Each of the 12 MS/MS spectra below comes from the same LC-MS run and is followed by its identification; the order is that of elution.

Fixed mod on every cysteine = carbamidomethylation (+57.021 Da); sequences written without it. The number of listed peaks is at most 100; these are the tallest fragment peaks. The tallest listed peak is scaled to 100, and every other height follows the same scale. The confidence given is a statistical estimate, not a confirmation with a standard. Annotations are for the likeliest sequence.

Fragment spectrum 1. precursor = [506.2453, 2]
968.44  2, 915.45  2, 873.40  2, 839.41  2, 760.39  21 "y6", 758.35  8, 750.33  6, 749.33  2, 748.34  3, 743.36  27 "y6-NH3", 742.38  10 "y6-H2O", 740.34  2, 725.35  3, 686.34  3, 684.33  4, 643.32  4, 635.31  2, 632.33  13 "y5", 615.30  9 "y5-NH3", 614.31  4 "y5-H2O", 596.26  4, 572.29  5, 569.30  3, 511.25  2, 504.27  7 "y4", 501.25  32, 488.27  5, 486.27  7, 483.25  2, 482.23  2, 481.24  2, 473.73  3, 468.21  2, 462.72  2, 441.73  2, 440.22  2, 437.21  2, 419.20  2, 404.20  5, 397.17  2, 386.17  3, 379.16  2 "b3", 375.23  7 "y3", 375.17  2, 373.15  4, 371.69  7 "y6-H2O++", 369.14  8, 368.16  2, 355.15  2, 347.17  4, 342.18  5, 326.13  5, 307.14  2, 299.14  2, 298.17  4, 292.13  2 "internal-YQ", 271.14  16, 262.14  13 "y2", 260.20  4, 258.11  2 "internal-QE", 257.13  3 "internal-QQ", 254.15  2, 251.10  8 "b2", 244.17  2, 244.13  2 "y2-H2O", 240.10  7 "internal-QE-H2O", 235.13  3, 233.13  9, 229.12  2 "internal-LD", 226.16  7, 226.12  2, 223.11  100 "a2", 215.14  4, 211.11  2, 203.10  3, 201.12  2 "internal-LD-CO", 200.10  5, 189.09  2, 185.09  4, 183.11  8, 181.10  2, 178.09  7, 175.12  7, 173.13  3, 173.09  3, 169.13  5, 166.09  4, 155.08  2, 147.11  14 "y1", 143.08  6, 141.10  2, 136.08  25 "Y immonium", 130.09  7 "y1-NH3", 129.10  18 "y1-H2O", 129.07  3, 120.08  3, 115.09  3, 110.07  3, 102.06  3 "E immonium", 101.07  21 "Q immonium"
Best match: SYQQELDK with an M+1 precursor
Posterior probability: 99%
Other contenders: -

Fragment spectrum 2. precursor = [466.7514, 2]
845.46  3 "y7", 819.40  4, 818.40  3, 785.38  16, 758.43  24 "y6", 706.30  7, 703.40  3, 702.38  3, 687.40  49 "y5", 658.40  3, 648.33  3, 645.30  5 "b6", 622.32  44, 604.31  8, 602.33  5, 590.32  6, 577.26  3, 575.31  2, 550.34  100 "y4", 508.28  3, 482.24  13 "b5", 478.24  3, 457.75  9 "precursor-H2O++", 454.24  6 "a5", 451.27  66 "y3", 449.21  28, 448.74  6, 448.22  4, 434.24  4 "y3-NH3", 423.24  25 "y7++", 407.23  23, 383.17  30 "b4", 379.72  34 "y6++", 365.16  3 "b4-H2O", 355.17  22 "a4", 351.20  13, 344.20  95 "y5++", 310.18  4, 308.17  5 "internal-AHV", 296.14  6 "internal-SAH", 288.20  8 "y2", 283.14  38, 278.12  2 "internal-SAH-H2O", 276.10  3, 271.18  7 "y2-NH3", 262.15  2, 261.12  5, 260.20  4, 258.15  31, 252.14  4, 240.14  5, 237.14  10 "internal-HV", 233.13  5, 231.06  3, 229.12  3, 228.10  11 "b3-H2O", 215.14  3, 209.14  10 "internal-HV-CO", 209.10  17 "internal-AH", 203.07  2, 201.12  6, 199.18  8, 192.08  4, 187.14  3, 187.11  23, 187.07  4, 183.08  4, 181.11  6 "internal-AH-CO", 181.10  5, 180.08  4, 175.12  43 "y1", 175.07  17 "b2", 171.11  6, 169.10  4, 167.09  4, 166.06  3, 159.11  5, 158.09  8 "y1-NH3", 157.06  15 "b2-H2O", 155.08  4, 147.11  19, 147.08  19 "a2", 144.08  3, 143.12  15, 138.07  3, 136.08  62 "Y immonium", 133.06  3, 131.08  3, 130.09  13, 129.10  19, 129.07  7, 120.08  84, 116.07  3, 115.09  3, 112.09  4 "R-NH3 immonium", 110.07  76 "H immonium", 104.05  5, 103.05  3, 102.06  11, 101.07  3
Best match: SSAHVYLR
Posterior probability: 99%
Other contenders: -

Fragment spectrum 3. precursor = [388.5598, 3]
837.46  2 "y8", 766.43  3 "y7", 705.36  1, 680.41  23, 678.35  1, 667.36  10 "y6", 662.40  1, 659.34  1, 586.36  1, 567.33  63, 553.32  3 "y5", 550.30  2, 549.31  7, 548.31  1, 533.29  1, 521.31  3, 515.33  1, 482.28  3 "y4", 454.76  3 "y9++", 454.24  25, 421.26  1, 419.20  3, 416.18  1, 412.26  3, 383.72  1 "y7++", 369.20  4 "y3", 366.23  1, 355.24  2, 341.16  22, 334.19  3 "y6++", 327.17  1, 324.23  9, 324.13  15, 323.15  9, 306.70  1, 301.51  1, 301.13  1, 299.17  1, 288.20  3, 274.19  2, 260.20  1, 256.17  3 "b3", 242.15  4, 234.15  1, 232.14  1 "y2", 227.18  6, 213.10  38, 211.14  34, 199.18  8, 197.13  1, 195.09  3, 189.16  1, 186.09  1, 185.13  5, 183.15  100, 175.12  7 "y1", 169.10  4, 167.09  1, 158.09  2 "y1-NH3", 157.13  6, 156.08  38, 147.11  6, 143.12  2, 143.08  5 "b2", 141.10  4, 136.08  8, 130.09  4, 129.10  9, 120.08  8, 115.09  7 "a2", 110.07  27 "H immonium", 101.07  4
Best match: AAIAAVNALHGR
Posterior probability: 90%
Other contenders: -

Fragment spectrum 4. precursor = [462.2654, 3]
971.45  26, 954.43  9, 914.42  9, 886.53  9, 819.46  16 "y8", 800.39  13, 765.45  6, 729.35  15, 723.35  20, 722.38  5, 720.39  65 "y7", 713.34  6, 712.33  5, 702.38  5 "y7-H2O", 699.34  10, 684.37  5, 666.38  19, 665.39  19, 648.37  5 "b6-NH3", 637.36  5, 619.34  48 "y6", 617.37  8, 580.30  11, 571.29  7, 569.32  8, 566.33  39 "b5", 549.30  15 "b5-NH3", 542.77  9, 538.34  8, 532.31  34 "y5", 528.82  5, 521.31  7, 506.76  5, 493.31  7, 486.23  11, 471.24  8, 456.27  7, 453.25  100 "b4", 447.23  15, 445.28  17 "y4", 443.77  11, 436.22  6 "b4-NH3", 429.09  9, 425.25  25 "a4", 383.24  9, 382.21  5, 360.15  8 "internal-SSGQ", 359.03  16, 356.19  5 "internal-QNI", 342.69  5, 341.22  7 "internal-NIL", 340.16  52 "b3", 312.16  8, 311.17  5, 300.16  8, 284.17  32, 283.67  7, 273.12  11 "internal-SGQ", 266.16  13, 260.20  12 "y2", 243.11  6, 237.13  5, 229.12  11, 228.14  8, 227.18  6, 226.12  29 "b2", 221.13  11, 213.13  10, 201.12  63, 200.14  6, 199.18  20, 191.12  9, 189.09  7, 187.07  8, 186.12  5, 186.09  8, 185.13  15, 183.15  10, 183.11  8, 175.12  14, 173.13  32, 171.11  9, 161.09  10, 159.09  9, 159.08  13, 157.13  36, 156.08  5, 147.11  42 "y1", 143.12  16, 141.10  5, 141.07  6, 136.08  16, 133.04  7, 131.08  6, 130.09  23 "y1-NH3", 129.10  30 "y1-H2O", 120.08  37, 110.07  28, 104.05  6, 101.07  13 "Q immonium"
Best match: PQNILVTSSGQIK
Posterior probability: 99%
Other contenders: -

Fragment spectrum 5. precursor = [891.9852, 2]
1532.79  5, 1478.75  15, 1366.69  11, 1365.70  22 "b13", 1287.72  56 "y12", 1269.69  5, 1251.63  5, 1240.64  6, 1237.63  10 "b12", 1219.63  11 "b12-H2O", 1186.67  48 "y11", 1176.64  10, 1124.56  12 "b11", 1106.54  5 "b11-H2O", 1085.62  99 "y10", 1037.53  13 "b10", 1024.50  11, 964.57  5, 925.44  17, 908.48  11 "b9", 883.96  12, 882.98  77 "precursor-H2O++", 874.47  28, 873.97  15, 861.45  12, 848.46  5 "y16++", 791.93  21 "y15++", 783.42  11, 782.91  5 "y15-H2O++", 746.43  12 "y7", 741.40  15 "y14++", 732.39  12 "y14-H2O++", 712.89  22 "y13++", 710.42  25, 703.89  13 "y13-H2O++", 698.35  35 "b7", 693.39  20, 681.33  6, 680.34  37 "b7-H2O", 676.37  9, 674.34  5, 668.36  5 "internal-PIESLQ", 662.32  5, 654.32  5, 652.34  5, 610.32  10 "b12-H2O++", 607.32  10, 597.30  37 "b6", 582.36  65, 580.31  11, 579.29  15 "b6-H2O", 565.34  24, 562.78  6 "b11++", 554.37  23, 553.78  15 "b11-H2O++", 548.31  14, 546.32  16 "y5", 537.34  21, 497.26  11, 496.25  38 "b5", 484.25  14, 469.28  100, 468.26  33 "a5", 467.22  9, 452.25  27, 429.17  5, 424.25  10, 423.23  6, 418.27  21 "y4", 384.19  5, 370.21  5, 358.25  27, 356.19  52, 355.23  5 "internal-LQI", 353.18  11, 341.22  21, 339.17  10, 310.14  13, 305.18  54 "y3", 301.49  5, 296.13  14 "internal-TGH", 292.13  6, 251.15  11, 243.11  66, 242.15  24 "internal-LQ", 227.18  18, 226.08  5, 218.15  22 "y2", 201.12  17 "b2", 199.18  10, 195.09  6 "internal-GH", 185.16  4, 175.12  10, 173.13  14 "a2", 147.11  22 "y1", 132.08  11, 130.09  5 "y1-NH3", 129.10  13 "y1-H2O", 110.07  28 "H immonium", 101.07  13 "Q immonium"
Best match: SLTGHTTPIESLQISAK
Posterior probability: 99%
Other contenders: -

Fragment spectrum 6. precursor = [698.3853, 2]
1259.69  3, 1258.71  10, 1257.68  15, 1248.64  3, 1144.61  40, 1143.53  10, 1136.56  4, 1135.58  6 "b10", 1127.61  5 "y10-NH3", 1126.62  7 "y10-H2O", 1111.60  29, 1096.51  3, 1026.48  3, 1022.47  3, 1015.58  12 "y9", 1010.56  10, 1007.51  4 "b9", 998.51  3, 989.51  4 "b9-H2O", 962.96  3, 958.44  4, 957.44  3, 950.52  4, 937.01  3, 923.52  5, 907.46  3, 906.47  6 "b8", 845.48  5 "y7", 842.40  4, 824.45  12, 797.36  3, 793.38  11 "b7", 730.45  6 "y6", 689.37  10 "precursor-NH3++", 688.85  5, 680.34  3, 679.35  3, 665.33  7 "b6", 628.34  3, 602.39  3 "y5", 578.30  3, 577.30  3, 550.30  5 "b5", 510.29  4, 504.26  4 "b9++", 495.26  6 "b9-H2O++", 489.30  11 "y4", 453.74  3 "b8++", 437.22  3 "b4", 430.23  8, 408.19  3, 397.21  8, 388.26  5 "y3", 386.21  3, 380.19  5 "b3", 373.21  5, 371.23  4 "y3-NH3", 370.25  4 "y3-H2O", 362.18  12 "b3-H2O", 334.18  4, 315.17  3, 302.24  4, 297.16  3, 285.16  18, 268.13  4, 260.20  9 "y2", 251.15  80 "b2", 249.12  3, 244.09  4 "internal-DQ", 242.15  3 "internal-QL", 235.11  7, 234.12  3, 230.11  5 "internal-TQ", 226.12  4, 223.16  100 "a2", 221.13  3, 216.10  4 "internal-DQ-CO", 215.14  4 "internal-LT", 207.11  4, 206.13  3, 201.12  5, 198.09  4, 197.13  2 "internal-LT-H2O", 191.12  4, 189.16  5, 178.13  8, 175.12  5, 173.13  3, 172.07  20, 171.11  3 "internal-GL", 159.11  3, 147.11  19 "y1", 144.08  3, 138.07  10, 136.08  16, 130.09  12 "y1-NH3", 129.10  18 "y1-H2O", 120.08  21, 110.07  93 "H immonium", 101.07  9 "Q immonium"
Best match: HIEGLDQLTQLK with an M+1 precursor
Posterior probability: 99%
Other contenders: -

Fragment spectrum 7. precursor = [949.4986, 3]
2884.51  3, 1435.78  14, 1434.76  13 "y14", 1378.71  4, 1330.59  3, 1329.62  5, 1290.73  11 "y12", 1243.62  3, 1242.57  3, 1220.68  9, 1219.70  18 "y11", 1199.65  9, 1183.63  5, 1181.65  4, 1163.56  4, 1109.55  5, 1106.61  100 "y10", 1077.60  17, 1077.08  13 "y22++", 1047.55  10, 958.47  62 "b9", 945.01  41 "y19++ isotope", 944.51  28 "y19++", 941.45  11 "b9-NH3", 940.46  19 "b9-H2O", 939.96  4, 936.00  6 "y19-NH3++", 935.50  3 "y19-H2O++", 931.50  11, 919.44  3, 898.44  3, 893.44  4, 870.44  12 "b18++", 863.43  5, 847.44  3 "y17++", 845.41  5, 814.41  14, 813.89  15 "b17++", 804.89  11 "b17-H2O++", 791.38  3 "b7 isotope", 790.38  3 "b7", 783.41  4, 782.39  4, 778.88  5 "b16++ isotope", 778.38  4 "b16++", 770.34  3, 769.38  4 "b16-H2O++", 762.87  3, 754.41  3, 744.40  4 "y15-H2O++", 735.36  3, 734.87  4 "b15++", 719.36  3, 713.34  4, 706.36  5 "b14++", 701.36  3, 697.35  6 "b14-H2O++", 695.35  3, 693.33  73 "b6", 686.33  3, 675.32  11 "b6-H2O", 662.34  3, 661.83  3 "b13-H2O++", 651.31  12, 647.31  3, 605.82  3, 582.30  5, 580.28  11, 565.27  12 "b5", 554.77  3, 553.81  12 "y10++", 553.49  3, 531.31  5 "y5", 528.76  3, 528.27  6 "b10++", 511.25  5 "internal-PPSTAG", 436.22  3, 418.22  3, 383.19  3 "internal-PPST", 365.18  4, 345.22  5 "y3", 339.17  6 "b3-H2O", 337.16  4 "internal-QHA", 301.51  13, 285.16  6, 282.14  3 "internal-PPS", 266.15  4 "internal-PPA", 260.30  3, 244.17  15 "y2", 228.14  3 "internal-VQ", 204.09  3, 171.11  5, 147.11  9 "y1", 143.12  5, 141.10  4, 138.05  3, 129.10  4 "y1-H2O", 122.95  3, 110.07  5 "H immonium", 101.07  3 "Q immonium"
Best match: EVQHAQPPAPPSTAGSALPTTYISVTPK with an M+1 precursor
Posterior probability: 99%
Other contenders: -

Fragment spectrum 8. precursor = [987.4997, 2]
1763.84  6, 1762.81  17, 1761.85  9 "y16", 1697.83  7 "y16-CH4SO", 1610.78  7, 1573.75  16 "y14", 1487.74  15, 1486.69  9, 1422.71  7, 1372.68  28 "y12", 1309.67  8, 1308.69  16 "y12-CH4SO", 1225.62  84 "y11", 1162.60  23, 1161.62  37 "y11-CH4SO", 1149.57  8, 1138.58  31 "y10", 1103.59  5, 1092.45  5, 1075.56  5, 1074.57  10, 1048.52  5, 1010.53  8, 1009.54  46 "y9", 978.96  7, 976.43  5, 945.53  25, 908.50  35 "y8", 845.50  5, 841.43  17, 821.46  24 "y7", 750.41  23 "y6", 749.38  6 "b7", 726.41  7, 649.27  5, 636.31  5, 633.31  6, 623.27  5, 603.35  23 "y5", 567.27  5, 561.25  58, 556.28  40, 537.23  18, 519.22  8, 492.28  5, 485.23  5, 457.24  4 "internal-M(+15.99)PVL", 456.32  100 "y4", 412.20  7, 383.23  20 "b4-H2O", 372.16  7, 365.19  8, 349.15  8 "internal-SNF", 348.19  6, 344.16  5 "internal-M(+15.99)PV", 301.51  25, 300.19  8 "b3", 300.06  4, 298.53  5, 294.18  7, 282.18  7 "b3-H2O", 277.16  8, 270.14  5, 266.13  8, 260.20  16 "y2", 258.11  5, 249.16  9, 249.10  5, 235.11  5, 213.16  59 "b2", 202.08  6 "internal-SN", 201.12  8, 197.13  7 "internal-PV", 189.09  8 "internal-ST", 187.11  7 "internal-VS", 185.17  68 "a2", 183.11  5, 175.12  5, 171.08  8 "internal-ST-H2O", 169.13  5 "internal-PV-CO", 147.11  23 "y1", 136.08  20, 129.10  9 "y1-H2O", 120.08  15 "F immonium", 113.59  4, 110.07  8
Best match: IVSTSNFSETSAFM(+15.99)PVLK
Posterior probability: 99%
Other contenders: -

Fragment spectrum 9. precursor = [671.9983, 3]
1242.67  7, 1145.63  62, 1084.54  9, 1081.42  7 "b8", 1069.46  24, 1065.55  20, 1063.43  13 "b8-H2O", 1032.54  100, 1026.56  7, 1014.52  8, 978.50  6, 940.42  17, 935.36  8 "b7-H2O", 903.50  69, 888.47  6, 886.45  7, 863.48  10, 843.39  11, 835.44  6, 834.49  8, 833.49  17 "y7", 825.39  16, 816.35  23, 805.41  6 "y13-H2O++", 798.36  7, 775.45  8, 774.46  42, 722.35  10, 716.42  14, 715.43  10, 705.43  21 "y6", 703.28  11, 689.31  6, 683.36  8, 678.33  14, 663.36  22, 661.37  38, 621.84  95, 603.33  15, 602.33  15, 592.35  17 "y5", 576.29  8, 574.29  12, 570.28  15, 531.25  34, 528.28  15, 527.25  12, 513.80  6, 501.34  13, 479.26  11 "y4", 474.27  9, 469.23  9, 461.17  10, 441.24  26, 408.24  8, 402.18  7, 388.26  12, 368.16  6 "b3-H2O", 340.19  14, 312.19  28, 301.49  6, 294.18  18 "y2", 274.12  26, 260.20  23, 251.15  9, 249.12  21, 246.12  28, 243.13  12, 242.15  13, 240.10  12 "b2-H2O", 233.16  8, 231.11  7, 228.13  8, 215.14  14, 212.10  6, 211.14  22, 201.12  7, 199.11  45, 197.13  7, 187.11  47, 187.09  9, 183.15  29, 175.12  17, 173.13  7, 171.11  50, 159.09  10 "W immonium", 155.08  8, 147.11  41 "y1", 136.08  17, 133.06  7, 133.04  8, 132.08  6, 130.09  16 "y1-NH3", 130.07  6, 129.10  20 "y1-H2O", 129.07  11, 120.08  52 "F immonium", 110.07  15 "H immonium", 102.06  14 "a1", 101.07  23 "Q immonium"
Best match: EQQWHDEQVQILNAFK with an M+1 precursor
Posterior probability: 90%
Other contenders: -

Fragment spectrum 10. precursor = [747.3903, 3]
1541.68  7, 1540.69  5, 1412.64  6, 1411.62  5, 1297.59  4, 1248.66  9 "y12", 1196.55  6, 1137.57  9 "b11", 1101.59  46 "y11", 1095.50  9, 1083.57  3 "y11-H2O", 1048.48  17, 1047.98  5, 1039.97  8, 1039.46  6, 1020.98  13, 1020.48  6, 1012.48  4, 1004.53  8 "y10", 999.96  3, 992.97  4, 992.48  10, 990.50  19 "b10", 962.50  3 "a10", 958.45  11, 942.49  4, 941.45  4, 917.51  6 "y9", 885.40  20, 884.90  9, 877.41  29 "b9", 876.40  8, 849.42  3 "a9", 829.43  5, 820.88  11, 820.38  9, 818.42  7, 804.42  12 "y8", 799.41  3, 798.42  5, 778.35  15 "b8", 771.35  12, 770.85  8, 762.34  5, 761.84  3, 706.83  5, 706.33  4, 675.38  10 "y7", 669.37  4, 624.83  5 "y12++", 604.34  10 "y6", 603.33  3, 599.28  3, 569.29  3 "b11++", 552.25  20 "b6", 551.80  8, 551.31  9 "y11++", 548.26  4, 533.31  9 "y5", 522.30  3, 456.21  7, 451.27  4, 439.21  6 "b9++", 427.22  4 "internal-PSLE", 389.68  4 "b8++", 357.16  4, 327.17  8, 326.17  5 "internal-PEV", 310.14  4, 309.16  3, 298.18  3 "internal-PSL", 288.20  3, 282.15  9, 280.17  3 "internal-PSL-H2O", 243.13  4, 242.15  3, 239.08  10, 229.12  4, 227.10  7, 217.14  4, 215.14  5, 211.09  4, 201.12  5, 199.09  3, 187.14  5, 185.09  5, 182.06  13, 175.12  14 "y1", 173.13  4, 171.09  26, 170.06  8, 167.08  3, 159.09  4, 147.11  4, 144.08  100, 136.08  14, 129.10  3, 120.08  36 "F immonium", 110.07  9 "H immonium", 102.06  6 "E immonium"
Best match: HASQGAPEVIFPSLEAAGTTVR with an M+2 precursor
Posterior probability: 99%
Other contenders: -

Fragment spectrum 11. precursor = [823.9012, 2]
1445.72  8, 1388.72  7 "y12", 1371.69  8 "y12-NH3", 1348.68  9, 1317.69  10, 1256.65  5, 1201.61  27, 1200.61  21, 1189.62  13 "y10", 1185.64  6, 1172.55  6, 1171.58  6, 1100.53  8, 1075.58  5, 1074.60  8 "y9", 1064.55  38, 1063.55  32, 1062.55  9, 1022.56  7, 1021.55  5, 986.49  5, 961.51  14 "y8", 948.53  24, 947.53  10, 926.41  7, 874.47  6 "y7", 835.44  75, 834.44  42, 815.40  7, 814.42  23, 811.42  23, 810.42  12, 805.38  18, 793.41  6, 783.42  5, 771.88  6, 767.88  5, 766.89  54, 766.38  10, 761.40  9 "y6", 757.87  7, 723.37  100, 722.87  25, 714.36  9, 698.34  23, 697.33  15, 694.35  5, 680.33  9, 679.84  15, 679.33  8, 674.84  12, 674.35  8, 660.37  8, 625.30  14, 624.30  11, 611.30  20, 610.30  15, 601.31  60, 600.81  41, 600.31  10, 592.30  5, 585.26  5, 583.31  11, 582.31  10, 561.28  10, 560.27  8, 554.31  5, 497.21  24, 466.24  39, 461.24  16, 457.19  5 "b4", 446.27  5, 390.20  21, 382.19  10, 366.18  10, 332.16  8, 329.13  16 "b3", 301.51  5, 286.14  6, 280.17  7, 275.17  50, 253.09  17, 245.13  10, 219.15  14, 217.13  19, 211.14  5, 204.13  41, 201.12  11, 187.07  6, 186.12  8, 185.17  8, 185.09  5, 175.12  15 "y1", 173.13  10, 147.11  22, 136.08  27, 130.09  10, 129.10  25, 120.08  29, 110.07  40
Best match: CPAQDLSISEWLAR with an M+1 precursor
Posterior probability: 90%
Other contenders: -

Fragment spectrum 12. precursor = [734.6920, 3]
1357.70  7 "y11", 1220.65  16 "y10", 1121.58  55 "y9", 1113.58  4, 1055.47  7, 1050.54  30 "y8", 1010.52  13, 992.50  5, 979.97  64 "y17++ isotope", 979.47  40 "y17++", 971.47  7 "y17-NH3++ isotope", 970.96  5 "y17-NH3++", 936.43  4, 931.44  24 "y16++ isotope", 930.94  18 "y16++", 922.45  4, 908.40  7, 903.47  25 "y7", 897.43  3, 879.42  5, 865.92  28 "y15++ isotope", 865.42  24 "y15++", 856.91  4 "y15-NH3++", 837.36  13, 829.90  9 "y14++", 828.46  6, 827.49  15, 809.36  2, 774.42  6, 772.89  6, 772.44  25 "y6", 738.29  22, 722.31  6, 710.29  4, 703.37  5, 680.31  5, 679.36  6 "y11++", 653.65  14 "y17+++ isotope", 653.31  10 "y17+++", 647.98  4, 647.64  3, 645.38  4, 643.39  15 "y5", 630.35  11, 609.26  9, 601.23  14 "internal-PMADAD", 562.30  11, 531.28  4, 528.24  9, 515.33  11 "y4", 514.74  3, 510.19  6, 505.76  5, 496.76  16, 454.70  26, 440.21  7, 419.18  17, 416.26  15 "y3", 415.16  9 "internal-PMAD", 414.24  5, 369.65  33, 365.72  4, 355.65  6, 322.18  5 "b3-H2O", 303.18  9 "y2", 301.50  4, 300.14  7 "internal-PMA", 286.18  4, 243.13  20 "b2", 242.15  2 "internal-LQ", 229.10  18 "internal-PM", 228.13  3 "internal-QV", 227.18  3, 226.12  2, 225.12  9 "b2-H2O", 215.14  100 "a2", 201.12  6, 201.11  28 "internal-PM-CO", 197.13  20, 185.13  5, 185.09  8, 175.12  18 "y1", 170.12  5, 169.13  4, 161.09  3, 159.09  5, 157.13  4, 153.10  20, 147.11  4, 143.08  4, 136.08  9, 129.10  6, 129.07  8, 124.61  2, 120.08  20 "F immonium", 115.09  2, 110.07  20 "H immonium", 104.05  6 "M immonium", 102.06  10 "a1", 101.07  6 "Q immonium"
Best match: EIPMADADHVAFMEQVLQR with an M+2 precursor
Posterior probability: 99%
Other contenders: -

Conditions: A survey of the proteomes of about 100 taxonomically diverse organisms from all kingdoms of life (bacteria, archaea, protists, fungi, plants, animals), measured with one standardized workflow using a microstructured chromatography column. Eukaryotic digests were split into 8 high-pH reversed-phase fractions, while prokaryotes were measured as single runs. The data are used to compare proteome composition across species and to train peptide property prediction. The digesting enzyme was trypsin. The mass spectrometer used was Q Exactive, with HCD as the fragmentation method.